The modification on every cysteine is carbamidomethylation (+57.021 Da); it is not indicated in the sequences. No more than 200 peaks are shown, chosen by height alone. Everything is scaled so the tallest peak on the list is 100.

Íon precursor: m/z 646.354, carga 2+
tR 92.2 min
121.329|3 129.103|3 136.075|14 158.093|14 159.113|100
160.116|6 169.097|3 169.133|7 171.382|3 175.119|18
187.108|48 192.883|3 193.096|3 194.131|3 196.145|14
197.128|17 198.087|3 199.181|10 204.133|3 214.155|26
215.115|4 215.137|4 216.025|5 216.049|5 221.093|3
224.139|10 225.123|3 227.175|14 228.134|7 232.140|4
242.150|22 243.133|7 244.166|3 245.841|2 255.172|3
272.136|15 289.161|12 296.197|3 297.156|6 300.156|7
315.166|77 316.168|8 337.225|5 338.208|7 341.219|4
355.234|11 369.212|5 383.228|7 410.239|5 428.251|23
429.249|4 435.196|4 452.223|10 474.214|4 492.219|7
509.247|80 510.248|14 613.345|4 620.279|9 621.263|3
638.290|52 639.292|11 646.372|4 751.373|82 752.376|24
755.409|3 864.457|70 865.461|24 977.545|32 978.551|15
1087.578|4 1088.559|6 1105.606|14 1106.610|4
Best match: SVQLLLEGYGGR, near certain, 99%
Mods: none | Theoretical neutral mass: 1290.6932 Da | Cleavages seen: 10 of 11 | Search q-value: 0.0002 | Protein: ATP-dependent 6-phosphofructokinase (pfkA, B4F159) | Position in protein: 277-288 | Protein's organism: Proteus mirabilis | Peptide ends: one end was not made by the enzyme | Order taken from the database: S1-V2
Annotation: 136.075 imm Y; 158.093 y1-NH3; 159.113 a2; 160.116 a2 13C; 169.097 b2-H2O; 175.119 y1; 187.108 b2; 193.096 internal-GY-CO; 199.181 internal-LL-CO; 214.155 internal-QL-CO; 215.115 y2-NH3; 215.137 internal-LE-CO; 221.093 internal-GY; 225.123 internal-LE-H2O; 227.175 internal-LL; 228.134 internal-VQ; 232.140 y2; 242.150 internal-QL; 243.133 internal-LE; 272.136 y3-NH3; 289.161 y3; 297.156 b3-H2O; 300.156 internal-LEG; 315.166 b3; 316.168 b3 13C; 341.219 internal-VQL; 355.234 internal-QLL; 410.239 b4-H2O; 428.251 b4; 435.196 y4-NH3; 452.223 y4; 492.219 y5-NH3; 509.247 y5; 510.248 y5 13C; 620.279 y6-H2O; 621.263 y6-NH3; 638.290 y6; 639.292 y6 13C; 751.373 y7; 752.376 y7 13C; 864.457 y8; 865.461 y8 13C; 977.545 y9; 978.551 y9 13C; 1105.606 y10; 1106.610 y10 13C

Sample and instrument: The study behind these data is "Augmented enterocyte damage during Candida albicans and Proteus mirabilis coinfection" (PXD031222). Species listed for the study: Candida albicans and Proteus mirabilis HI4320. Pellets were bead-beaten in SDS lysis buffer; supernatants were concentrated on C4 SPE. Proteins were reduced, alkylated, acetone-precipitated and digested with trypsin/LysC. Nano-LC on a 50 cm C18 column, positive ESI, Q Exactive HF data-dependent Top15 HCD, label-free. Experimental condition: strain: HI4320; medium: KBM cell culture medium; treatment: none (unconditioned medium); time: 5 h. Digest: trypsin. The measurements were made on Q Exactive HF.